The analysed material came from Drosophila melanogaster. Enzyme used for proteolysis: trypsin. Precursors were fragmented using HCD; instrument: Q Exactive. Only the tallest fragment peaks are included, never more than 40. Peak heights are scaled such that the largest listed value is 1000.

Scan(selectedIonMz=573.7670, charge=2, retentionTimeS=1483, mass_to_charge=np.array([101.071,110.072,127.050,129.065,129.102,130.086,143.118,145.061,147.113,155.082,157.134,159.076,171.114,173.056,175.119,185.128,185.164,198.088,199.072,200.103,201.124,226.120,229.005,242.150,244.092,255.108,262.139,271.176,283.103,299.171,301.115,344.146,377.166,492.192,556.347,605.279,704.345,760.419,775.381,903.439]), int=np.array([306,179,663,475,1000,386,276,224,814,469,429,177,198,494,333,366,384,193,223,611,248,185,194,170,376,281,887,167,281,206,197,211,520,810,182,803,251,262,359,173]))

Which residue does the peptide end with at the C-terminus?
Lysine (K).

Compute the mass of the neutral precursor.
Taking the proton mass 1.00728 off the m/z and then multiplying by 2 gives 1145.519 Da.

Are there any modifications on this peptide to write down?
No, nothing to report.

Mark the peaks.
int(AG-CO) 101.071, int(AG) 129.065, y1-H2O+ 129.102, y1-NH3+ 130.086, int(AV-CO) 143.118, a2+ 145.061, y1+ 147.113, int(AV) 171.114, b2+ 173.056, int(AGA) 200.103, int(AAV) 242.150, b3+ 244.092, y2+ 262.139, b4-H2O+ 283.103, int(GAAV) 299.171, b4+ 301.115, int(IDD) 344.146, y3+ 377.166, y4+ 492.192, y5+ 605.279, y6+ 704.345, y7+ 775.381, y9+ 903.439

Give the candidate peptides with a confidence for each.
1. GDAGAAVIDDDK - near certain

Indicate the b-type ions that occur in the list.
b2, b3 and b4.